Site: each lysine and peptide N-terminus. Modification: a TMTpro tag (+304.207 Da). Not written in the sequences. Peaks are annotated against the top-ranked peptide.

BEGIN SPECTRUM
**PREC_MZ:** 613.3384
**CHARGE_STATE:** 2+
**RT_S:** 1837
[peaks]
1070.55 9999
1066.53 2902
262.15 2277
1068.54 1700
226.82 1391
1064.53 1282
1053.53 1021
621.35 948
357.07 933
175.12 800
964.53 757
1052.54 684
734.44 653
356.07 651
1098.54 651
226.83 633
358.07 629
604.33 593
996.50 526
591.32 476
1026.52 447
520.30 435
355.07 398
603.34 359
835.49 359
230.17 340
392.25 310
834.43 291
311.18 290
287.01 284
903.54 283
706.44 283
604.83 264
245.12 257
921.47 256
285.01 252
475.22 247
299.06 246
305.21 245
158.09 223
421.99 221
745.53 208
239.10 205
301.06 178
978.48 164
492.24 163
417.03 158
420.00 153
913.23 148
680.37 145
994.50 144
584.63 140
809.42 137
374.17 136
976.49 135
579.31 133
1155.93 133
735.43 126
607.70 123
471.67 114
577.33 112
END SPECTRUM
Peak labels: 175.12 is y1, 262.15 is y2, 492.24 is y4, 834.43 is y7, 392.25 is b1, 520.30 is b2, 621.35 is b3, 734.44 is b4, 835.49 is b5, 964.53 is b6, 158.09 is y1-NH3, 245.12 is y2-NH3, 374.17 is y3-NH3, 475.22 is y4-NH3, 603.34 is b3-H2O, 706.44 is a4, 604.33 is precursor-H2O^2, 604.83 is precursor-NH3^2, 305.21 is tag ion
Candidates:
1. SQTITQ(deam)SR, probability 99%
Mods: deamidation on Q6; Chemical formula: C44[13C]7H89N13[15N]2O19; Backbone bonds with an ion: 7 of 7; Observed mass: 1224.662 Da; Residues the ladder does not order: none

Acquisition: Proteins were digested with trypsin. Acquired on Orbitrap Fusion Lumos.